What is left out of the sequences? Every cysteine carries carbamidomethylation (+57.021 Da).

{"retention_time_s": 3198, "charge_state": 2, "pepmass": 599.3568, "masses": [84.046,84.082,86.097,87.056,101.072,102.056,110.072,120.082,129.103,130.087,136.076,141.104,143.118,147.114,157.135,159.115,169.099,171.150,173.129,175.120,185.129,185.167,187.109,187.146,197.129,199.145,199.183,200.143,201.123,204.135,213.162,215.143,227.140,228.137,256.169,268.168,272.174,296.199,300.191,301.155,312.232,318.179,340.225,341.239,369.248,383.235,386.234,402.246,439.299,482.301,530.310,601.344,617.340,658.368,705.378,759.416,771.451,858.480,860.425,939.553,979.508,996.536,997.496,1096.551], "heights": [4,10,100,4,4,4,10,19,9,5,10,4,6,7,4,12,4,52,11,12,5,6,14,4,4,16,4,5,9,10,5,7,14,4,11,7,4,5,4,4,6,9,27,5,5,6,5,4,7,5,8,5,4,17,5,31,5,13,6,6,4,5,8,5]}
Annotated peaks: [(86.10, "L/I immonium"), (759.42, "y9"), (340.23, "b3"), (658.37, "y8"), (199.15, "a2"), (227.14, "b2"), (858.48, "y10"), (175.12, "y1"), (173.13, "internal VT-CO"), (201.12, "internal VT"), (530.31, "y6"), (439.30, "b4"), (185.17, "internal VL-CO"), (312.23, "a3"), (601.34, "y7"), (213.16, "internal VL"), (402.25, "y4"), (228.14, "internal GLG")]
Proposed peptides:
  (fo)-VVLVTGAGAGLGR (85%)
  none of these (15%)
Formula: C52H92N16O16 | Monoisotopic mass: 1196.6877 Da | Precursor error: +9.4 ppm | Bonds covered: 8 of 12 | Source protein: Peroxisomal multifunctional enzyme type 2 (HSD17B4, P51659) | Residues: 11-23 | Residues the ladder does not order: V1-V2, G8-A9, G10-G12

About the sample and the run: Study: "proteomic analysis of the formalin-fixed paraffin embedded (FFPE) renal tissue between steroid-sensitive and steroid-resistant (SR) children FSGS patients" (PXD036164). Material from Homo sapiens was analysed. Protein cleavage by trypsin. Instrument and fragmentation method: Q Exactive HF, HCD.